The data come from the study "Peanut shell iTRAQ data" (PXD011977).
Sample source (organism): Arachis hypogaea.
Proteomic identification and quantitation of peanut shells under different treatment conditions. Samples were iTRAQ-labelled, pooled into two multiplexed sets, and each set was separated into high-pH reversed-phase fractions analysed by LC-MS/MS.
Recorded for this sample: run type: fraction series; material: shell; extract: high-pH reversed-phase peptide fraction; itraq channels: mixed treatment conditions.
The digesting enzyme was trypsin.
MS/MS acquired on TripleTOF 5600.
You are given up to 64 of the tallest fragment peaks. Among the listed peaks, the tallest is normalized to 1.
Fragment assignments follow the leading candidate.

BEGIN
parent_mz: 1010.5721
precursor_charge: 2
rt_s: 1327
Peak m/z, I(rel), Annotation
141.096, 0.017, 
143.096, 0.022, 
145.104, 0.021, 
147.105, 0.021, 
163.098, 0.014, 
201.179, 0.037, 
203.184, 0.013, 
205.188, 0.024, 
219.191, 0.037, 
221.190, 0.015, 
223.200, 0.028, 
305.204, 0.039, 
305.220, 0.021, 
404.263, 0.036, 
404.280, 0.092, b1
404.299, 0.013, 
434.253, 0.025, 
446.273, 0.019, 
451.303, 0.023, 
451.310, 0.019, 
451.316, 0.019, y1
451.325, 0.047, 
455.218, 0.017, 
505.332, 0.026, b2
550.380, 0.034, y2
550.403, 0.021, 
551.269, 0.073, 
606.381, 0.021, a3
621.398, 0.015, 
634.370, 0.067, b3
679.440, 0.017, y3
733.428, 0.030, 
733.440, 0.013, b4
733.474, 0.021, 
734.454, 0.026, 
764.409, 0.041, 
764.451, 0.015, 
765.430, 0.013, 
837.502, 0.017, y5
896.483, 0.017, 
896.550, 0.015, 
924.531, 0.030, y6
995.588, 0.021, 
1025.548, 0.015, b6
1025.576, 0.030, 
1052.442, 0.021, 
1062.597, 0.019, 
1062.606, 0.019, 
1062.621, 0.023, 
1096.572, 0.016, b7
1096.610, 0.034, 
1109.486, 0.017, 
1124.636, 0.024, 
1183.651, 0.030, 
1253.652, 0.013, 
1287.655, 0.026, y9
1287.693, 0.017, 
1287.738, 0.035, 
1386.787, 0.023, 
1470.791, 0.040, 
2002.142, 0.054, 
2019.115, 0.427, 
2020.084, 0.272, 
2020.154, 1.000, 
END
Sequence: (+304.21)-VTEVYEASSAEVK(+304.21)
Match confidence: high
Mods: an iTRAQ 8-plex tag on the N-terminus and an iTRAQ 8-plex tag on K13 | Formula: C75[13C]14H146N20[15N]2O30 | Intensity explained: 12% | Source protein: Plasma membrane-associated cation-binding protein (Ahy_B04g070361, A0A444ZGE9) | Protein's organism: Arachis hypogaea | Precursor neutral mass: 2019.130 Da | Order taken from the database: Y5-E6, S9-A10